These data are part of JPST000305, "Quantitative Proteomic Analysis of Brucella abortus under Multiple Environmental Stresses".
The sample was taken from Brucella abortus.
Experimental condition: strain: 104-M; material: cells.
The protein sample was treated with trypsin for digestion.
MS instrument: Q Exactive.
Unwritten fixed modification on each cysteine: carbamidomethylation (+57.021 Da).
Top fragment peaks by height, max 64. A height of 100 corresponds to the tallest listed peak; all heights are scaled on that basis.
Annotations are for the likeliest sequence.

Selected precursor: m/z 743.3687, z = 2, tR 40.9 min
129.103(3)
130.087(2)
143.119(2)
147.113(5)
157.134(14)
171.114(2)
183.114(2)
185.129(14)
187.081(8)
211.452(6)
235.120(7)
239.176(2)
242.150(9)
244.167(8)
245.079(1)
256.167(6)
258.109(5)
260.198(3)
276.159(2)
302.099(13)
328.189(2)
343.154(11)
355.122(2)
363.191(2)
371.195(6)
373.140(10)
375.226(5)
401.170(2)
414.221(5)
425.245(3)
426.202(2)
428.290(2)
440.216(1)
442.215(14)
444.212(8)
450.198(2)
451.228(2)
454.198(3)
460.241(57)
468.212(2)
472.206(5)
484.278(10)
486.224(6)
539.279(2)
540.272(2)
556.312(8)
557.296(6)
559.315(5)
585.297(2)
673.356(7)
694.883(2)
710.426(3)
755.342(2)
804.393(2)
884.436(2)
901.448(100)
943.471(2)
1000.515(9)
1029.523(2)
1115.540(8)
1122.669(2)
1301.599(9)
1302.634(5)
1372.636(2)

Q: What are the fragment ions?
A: 901.448 y8 | 460.241 y4 | 442.215 y8-H2O++ | 157.134 a2 | 185.129 b2 | 302.099 int. GED | 373.140 int. AGED | 242.150 b3 | 1301.599 y12 | 1000.515 y9 | 1115.540 y10 | 673.356 y6 | 486.224 b5 | 371.195 b4 | 557.296 a6 | 147.113 y1 | 258.109 int. AGE | 559.315 y5 | 129.103 y1-H2O | 130.087 y1-NH3 | 401.170 int. GEDV | 804.393 y7 | 1372.636 y13 | 276.159 y2 | 451.228 y8++ | 585.297 b6 | 363.191 y3 | 468.212 b5-H2O | 245.079 int. ED

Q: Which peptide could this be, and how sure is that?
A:
  LAGEDVPMNVPSEK: 0.99